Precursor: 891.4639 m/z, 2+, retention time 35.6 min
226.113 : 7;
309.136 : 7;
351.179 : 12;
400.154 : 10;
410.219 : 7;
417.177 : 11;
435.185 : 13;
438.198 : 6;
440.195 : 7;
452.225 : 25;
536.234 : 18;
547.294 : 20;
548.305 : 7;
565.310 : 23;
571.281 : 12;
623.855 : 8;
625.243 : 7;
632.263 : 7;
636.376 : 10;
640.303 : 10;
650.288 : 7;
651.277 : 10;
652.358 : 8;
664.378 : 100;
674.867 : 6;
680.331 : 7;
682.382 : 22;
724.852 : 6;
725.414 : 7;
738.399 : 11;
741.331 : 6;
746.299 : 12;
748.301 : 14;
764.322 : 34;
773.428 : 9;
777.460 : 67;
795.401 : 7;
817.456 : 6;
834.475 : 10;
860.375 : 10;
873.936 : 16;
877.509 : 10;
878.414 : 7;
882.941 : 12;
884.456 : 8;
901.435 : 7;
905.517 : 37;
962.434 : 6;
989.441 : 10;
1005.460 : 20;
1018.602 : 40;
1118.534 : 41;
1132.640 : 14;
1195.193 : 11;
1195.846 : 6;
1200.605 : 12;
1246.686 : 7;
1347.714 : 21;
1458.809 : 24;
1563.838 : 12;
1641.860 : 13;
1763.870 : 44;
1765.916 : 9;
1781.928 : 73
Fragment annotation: y4 435.185; y5 536.234; y7 764.322; y10 1005.460; y11 1118.534; b3 351.179; b4 452.225; b5 565.310; b6 664.378; b7 777.460; b8 834.475; b9 905.517; b10 1018.602; b11 1132.640; b12 1246.686; b12++ 623.855; b13 1347.714; b14++ 738.399; y4-H2O 417.177; y6-H2O 632.263; y7-H2O 746.299; y8-NH3 860.375; y12-NH3 1200.605; b5-H2O 547.294; b8-NH3 817.456; precursor-NH3++ 882.941
Potential peptides:
1) NHVTIVLGAINNTQSNS (very strong, 99%)
Modified residues: none | Elemental formula: C74H124N24O27 | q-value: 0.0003 | Protein: Large ribosomal subunit protein uL22 (rplV, A5FMZ5)

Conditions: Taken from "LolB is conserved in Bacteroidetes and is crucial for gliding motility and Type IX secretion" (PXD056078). The sample was prepared from Flavobacterium johnsoniae. Digestion of the proteins employed trypsin. MS/MS acquired on timsTOF Pro.